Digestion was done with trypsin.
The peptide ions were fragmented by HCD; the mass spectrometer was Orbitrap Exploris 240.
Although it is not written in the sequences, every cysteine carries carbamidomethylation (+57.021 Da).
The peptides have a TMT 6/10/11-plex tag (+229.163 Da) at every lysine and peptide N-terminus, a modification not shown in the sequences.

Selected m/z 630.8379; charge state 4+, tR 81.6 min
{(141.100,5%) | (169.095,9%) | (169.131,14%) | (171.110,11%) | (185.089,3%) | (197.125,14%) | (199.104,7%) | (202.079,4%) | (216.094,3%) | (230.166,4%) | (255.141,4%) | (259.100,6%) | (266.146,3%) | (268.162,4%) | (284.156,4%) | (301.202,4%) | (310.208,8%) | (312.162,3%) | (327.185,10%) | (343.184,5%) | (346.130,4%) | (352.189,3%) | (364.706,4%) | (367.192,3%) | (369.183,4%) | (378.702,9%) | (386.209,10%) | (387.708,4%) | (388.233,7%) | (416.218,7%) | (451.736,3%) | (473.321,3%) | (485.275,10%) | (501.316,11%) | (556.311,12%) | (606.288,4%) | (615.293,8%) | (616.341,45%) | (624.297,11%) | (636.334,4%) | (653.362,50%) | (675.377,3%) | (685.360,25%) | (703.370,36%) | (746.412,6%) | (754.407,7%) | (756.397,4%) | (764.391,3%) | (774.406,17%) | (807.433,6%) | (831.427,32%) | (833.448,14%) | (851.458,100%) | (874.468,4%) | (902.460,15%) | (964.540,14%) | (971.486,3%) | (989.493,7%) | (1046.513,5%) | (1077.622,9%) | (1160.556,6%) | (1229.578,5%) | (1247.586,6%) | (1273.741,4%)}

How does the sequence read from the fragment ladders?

Since the precursor at m/z 630.8379 has charge 4+, its neutral mass is 2519.322 Da.

Take water plus a proton (19.018) as the start and read the y series from the C-terminus:
y ion 386.209: +367.191 = a gap that this step does not resolve
y ion 485.275: +99.066 = V
y ion 556.311: +71.036 = A
y ion 653.362: +97.051 = P
y ion 754.407: +101.045 = T
y ion 851.458: +97.051 = P
y ion 964.540: +113.082 = L/I
y ion 1077.622: +113.082 = L/I
y ion 1273.741: +196.119 = possibly P + V
Whole peptide (MH+) minus the last y ion: 1246.59 = a gap that this step does not resolve

Reading the b ions from the N-terminus, with a proton (1.007) as the start:
b1 301.202: +300.195 = A with the terminal +229.16
b2 388.233: +87.031 = S
b3 501.316: +113.083 = L/I
b4 616.341: +115.025 = D
b5 703.370: +87.029 = S
b6 774.406: +71.036 = A
b7 831.427: +57.021 = G
b8 902.460: +71.033 = A
b9 989.493: +87.033 = S
b10 1046.513: +57.020 = G
b11 1160.556: +114.043 = N
b12 1247.586: +87.030 = S

Putting the steps together: ASLDSAGASGNS(196.119 Da)LLPTPAV(367.191 Da). This is not a full sequence. Each L may be isoleucine.

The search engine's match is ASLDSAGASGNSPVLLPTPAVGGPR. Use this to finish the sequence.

Gap 196.119 -> PV (196.121)
Gap 367.191 -> GGPR (367.197)
The peptide's calculated mass is 2519.355 Da.

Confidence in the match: 99%
Marked peaks: 851.458 -> y9+, 653.362 -> y7+, 616.341 -> b4+, 703.370 -> b5+, 831.427 -> b7+, 685.360 -> b5-H2O+, 774.406 -> b6+, 902.460 -> b8+, 964.540 -> y10+, 833.448 -> y9-H2O+, 169.131 -> int PV-CO, 197.125 -> int PV, 556.311 -> y6+, 171.110 -> int AV, 501.316 -> b3+, 327.185 -> y7++, 485.275 -> y5+, 386.209 -> y4+, 1077.622 -> y11+, 169.095 -> int PA, 310.208 -> int PVL, 199.104 -> int PT, 388.233 -> b2+, 989.493 -> b9+, 754.407 -> y8+, 259.100 -> int SGN, 746.412 -> a6+, 1160.556 -> b11+, 1247.586 -> b12+, 1229.578 -> b12-H2O+, 1046.513 -> b10+, 141.100 -> int PA-CO, 284.156 -> int SPV, 756.397 -> b6-H2O+, 1273.741 -> y13+, 301.202 -> b1+, 255.141 -> y2-NH3+, 874.468 -> a8+, 636.334 -> y7-NH3+, 268.162 -> int PAV, 230.166 -> cleaved tag, 369.183 -> y4-NH3+, 202.079 -> int NS, 346.130 -> int SGNS, 675.377 -> a5+, 185.089 -> int SP, 367.192 -> int PTPA, 971.486 -> b9-H2O+, 216.094 -> int SAG, 266.146 -> int SPV-H2O, 473.321 -> a3+, 312.162 -> y3-NH3+